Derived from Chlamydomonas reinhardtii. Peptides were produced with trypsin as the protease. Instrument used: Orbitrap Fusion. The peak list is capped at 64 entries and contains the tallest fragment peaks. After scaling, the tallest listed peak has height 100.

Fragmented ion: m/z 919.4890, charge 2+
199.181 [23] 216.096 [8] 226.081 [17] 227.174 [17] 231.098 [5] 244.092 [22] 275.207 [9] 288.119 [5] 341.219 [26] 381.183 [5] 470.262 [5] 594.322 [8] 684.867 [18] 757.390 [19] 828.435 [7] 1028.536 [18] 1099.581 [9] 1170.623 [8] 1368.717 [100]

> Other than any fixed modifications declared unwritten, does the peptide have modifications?
No, there is none to report.

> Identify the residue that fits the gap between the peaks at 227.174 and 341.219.
The spacing comes out at 114.045. That corresponds to asparagine (N), residue mass 114.043.

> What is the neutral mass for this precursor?
By the relation M = (m/z − 1.00728) × 2, M is 1836.963 Da.

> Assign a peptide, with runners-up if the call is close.
IINEPTAASLAYGFDKK (99%)

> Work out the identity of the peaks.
{"199.18": "a2", "216.10": "int NE-CO", "226.08": "int NE-H2O", "227.17": "b2", "244.09": "int NE", "275.21": "y2", "341.22": "b3", "470.26": "b4", "594.32": "y5", "684.87": "y13++", "757.39": "y6", "828.44": "y7", "1028.54": "y9", "1099.58": "y10", "1170.62": "y11", "1368.72": "y13"}

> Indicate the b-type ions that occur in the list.
b2, b3 and b4.

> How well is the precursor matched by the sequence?
Referenced to the computed m/z of 919.4884, the error is +0.7 ppm.